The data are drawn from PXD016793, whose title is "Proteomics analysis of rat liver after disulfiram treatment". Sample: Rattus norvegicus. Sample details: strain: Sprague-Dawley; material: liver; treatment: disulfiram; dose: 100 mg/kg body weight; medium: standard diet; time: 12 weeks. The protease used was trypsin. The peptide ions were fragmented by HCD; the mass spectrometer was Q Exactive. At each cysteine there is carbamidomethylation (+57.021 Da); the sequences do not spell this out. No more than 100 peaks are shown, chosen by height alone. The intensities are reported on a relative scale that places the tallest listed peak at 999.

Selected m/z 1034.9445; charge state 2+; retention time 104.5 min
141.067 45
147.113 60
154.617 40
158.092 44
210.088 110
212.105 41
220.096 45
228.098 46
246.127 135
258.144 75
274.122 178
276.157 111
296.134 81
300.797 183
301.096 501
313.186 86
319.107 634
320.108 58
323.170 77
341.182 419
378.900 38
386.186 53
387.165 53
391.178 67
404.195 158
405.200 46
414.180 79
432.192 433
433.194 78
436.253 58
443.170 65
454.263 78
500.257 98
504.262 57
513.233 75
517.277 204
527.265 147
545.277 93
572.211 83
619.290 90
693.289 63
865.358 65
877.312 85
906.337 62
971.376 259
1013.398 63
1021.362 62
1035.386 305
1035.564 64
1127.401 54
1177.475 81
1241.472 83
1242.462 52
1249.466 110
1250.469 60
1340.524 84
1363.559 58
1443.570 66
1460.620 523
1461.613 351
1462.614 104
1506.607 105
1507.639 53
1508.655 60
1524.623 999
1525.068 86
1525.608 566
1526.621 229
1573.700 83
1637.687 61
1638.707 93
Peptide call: GTCILPSVNDM(ox)MDDIDEK (fairly high, 95%); or GTCILPSVNDMM(ox)DDIDEK (very low, 5%)
Same sequence; the site is what is uncertain.
Modified residues: oxidation on M11
Share of listed intensity explained: 59%
Cleavages seen: 12 of 17
Organism: Rattus norvegicus
Measured neutral mass: 2067.874 Da
Order not fixed by the main ion series: G1-C3, P6-S7, D10-M11, M12-D13
Identified fragments, taking the likeliest candidate: b2-H2O = 141.067, y1 = 147.113, CI-CO internal = 246.127, y2-H2O = 258.144, CI internal = 274.122, y2 = 276.157, b3-H2O = 301.096, b3 = 319.107, b3 13C = 320.108, y3 = 391.178, a4 = 404.195, a4 13C = 405.200, b4-H2O = 414.180, b4 = 432.192, b4 13C = 433.194, y4 = 504.262, PSVND internal = 513.233, a5 = 517.277, b5-H2O = 527.265, b5 = 545.277, y5 = 619.290, y7 = 865.358, y9 = 1127.401, y10 = 1241.472, y11 = 1340.524, y12-CH4SO = 1363.559, y13-CH4SO = 1460.620, y13-CH4SO 13C = 1461.613, y13-CH4SO 13C2 = 1462.614, y13-H2O = 1506.607, y13 = 1524.623, y14-CH4SO = 1573.700, y14 = 1637.687